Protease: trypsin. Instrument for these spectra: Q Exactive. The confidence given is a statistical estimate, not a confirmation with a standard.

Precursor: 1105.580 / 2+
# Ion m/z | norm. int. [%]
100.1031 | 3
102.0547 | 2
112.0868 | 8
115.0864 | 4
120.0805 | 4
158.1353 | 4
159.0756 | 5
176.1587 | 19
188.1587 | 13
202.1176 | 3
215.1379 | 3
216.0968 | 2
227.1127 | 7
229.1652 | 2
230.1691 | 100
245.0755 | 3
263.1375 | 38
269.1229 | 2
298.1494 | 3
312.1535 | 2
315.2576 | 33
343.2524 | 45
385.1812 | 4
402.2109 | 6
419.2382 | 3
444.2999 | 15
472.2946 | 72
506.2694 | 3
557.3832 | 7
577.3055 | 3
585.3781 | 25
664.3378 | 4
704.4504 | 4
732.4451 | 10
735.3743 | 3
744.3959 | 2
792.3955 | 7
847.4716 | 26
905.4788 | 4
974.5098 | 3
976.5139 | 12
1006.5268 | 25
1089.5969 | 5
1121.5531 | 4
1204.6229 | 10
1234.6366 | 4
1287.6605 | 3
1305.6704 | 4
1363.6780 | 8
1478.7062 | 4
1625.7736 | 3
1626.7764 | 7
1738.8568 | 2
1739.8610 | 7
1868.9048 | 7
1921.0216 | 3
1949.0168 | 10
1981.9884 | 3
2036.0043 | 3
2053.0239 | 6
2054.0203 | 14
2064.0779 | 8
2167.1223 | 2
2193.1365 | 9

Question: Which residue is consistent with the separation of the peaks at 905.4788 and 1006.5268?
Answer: The gap comes to 101.0480. The residue that fits is threonine (T), residue mass 101.0477.

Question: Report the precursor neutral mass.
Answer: Taking the proton mass 1.00728 off the m/z and then multiplying by 2 gives 2209.145 Da.

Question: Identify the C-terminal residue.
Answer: It is phenylalanine (F).

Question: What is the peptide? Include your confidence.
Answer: [TMT6plex]-LELFDELDTLGASASRPF
Probability correct: 99%

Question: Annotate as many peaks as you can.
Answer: 102.0547: imm. E, 112.0868: imm. R-NH3, 120.0805: imm. F, 159.0756: internal-AS, 215.1379: internal-TL, 216.0968: internal-GAS, 230.1691: whole tag, 245.0755: internal-DE, 263.1375: y2, 315.2576: a1, 343.2524: b1, 402.2109: y3-NH3, 419.2382: y3, 444.2999: a2, 472.2946: b2, 506.2694: y4, 557.3832: a3, 577.3055: y5, 585.3781: b3, 664.3378: y6, 704.4504: a4, 732.4451: b4, 735.3743: y7, 792.3955: y8, 847.4716: b5, 905.4788: y9, 974.5098: b16 2+, 976.5139: b6, 1006.5268: y10, 1089.5969: b7, 1121.5531: y11, 1204.6229: b8, 1234.6366: y12, 1287.6605: b9-H2O, 1305.6704: b9, 1363.6780: y13, 1478.7062: y14, 1625.7736: y15, 1738.8568: y16

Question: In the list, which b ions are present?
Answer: b1, b2, b3, b4, b5, b6, b7, b8, b9 and b16.

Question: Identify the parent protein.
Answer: Uncharacterized protein (NEMVEDRAFT_v1g222660, A7T5M4), residues 381 to 398; number of other genes with the same peptide: 1.